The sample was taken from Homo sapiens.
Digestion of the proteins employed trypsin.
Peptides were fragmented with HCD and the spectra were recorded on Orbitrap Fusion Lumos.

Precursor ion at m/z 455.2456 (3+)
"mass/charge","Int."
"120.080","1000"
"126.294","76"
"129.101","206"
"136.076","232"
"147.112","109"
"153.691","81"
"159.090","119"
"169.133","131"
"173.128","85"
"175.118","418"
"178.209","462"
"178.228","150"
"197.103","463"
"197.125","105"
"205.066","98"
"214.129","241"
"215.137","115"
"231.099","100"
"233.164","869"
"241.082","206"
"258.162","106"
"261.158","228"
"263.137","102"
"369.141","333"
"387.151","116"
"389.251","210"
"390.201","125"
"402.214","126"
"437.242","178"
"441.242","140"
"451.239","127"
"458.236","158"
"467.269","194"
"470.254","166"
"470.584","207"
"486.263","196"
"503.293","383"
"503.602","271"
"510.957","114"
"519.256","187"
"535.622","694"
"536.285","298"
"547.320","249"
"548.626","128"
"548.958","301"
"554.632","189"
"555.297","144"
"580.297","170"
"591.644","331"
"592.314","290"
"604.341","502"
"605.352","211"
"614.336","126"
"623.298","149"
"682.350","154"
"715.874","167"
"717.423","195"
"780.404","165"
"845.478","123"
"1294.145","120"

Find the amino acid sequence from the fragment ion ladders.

The precursor has m/z 455.2456 and charge 3+, which gives a neutral mass of 1362.715 Da.

y ions read from the C-terminal end; the starting point is water plus a proton (19.018):
y1 147.112: +128.094 = K
y 389.251: +242.139 = a mass that would fit E + L/I, or K + N
y 503.293: +114.042 = N
y 604.341: +101.048 = T
y 717.423: +113.082 = L/I
y 845.478: +128.055 = Q
Final y -> MH+: 518.24 = a stretch that the mass alone does not identify

b series read N-terminus first; origin at a proton (1.007):
b2 261.158: +260.151 = a mass that would fit F + L/I
b3 390.201: +129.043 = E

Given the precursor mass, the b ion at 390.201 and the y ion at 845.478 break bonds that are 129.05 apart: E

These steps get as far as <gap 260.151>EEQLTN<gap 242.139>K, leaving the gaps open. Mass does not tell L from I, so L stands for either.

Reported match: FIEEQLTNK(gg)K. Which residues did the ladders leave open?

- FI: calculated 260.152, observed 260.151
- K(gg): calculated 242.138, observed 242.139
Total: 1362.714 Da calculated, 1362.715 Da from the precursor.

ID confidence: high, 99%
What each peak is:
120.080: imm F
129.101: y1-H2O
147.112: y1
233.164: a2
261.158: b2
369.141: EEQ-H2O internal
387.151: EEQ internal
389.251: y2
390.201: b3
458.236: TNK(gg) internal
486.263: y3-NH3
503.293: y3
604.341: y4
717.423: y5
845.478: y6